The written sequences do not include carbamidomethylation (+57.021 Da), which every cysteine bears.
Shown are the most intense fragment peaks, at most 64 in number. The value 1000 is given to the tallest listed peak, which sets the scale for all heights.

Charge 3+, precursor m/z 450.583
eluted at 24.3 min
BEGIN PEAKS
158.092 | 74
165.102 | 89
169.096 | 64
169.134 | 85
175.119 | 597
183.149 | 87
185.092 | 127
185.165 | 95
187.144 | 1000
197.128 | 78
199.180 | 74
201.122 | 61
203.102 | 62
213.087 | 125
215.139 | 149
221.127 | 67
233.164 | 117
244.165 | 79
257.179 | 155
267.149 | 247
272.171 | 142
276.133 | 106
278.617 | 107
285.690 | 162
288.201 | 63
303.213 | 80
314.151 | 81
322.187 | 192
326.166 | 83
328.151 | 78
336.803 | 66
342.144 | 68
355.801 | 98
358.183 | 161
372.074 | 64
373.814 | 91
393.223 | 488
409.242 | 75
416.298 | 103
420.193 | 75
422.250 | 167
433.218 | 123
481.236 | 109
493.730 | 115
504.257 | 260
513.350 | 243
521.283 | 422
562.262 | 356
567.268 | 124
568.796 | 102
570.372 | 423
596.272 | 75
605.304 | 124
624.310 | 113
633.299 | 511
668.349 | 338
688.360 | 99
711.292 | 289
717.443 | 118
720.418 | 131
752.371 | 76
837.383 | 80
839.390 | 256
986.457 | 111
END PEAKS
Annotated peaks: 175.119: y1+, 303.213: y2+, 416.298: y3+, 513.350: y4+, 257.179: y4++, 570.372: y5+, 285.690: y5++, 717.443: y6+, 433.218: b3+, 562.262: b4+, 633.299: b5+, 837.383: b7+, 158.092: y1-NH3+, 605.304: a5+, 276.133: internal AFG
Rank 1: REFEAFGPIKR [very strong, 99%]
Modifications: none | Chemical formula: C62H96N18O16 | Bonds covered: 8 of 10 | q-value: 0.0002 | Precursor neutral mass: 1348.727 Da | Order taken from the database: R1-F3
Likely interfering peptide: TIFFKDDGNYK (3+), giving 215.139: b2+, 481.236: y4+, 711.292: y6+, 839.390: y7+, 986.457: y8+

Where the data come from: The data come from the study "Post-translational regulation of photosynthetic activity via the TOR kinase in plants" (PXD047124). Species sampled: Nicotiana benthamiana. The sample: material: leaf; treatment: AZD-8055 (TOR inhibitor); dose: 10 µM. Proteolysis was carried out with trypsin. The fragmentation method was HCD, and the measurements were made on Q Exactive.